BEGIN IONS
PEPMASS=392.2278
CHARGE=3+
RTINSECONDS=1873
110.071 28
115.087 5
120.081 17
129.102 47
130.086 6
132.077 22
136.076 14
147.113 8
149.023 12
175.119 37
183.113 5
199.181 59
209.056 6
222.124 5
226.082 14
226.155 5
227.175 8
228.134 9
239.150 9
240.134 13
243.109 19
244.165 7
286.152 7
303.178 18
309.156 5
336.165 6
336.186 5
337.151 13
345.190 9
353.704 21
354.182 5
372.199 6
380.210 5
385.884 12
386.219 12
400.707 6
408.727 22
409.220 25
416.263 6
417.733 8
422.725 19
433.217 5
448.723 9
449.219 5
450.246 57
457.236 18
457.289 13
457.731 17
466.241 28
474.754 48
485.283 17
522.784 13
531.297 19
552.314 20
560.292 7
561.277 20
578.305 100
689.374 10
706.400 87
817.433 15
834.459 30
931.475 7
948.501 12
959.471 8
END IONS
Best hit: IINQKQFQR
How sure: very strong, 99%
Other possibilities: -
Modifications: none; Precursor error: -0.2 ppm; Explained intensity: 62%; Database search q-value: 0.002
Labelled peaks: {"120.081": "imm. F", "175.119": "y1", "199.181": "a2", "227.175": "b2", "228.134": "IN internal", "243.109": "NQ internal", "286.152": "y2-NH3", "303.178": "y2", "345.190": "y5-NH3^2+", "353.704": "y5^2+", "409.220": "y6-NH3^2+", "417.733": "y6^2+", "433.217": "y3-NH3", "450.246": "y3", "466.241": "y7-NH3^2+", "474.754": "y7^2+", "522.784": "y8-NH3^2+", "531.297": "y8^2+", "560.292": "y4-H2O", "561.277": "y4-NH3", "578.305": "y4", "689.374": "y5-NH3", "706.400": "y5", "817.433": "y6-NH3", "834.459": "y6", "931.475": "y7-NH3", "948.501": "y7"}

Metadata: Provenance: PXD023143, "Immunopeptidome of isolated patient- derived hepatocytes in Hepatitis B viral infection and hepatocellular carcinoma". Material from Homo sapiens was analysed. Conditions of this sample: extract: HLA-I bound peptides (immunoprecipitation). There was no protease digestion in this experiment. The spectra come from Orbitrap Fusion Lumos, and fragmentation was by HCD.